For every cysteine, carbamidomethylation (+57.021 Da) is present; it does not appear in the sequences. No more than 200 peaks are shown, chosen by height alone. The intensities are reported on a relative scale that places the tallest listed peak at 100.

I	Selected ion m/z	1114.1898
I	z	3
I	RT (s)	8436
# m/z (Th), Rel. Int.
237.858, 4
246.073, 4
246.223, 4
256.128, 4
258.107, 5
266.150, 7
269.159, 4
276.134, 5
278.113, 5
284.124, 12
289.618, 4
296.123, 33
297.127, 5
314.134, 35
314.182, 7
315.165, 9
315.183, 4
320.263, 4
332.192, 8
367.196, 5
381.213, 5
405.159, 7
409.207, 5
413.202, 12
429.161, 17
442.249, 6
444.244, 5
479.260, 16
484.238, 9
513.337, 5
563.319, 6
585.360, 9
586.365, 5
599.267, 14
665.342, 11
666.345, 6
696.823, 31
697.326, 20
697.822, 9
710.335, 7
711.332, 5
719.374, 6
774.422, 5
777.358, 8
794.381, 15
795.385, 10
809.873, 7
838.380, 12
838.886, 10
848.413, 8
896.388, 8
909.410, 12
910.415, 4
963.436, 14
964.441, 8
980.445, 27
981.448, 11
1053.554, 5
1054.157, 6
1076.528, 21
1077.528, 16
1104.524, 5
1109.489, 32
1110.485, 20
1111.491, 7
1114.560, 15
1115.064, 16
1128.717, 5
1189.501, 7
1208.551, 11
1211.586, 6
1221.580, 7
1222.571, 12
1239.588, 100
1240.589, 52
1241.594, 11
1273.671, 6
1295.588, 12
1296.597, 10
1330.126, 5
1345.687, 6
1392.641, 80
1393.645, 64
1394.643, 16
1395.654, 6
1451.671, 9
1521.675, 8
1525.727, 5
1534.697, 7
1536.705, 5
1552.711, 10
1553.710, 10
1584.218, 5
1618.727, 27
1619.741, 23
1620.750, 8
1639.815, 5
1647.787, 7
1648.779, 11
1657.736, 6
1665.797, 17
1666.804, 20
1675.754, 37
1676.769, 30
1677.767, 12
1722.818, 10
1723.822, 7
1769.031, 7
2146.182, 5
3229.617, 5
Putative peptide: KSDLFQEDLYPDTIGPEPSVEADEWFQGK
How sure: secure
Modified residues: none
Molecular formula: C151H218N34O52
Bonds covered: 21 of 28
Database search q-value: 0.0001
Organism: Sparus aurata
Neutral mass: 3339.548 Da
Order taken from the database: K1-L4, F5-Q6, P11-D12, Q27-K29
Annotation: 258.107 internal QE, 276.134 internal FQ, 284.124 internal GPE, 314.134 b3-NH3, 314.182 y3-H2O, 315.165 y3-NH3, 332.192 y3, 413.202 internal EPSV, 444.244 b4, 479.260 y4, 484.238 internal PDTIG, 599.267 internal PSVEAD, 665.342 y5, 666.345 y5 isotope, 696.823 y12++, 697.326 y12++ isotope, 697.822 y12++ 2nd isotope, 719.374 b6, 777.358 y6-NH3, 794.381 y6, 795.385 y6 isotope, 809.873 y14++, 838.380 y15++, 838.886 y15++ isotope, 848.413 b7, 909.410 y7, 910.415 y7 isotope, 963.436 b8, 964.441 b8 isotope, 980.445 y8, 981.448 y8 isotope, 1076.528 b9, 1077.528 b9 isotope, 1109.489 y9, 1110.485 y9 isotope, 1111.491 y9 2nd isotope, 1208.551 y10, 1211.586 a10, 1221.580 b10-H2O, 1222.571 b10-NH3, 1239.588 b10, 1240.589 b10 isotope, 1241.594 b10 2nd isotope, 1295.588 y11, 1296.597 y11 isotope, 1392.641 y12, 1393.645 y12 isotope, 1394.643 y12 2nd isotope, 1395.654 y12 3rd isotope, 1451.671 b12, 1521.675 y13, 1534.697 b13-H2O, 1552.711 b13, 1553.710 b13 isotope, 1618.727 y14, 1619.741 y14 isotope, 1620.750 y14 2nd isotope, 1647.787 b14-H2O, 1648.779 b14-NH3, 1657.736 y15-H2O, 1665.797 b14, 1666.804 b14 isotope, 1675.754 y15, 1676.769 y15 isotope, 1677.767 y15 2nd isotope, 1722.818 b15, 1723.822 b15 isotope

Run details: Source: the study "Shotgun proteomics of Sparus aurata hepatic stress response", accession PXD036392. The biological material was derived from Sparus aurata. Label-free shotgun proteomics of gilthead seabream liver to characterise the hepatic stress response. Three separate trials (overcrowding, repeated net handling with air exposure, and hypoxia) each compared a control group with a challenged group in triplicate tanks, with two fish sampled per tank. Digested with trypsin. Instrument used: Q Exactive.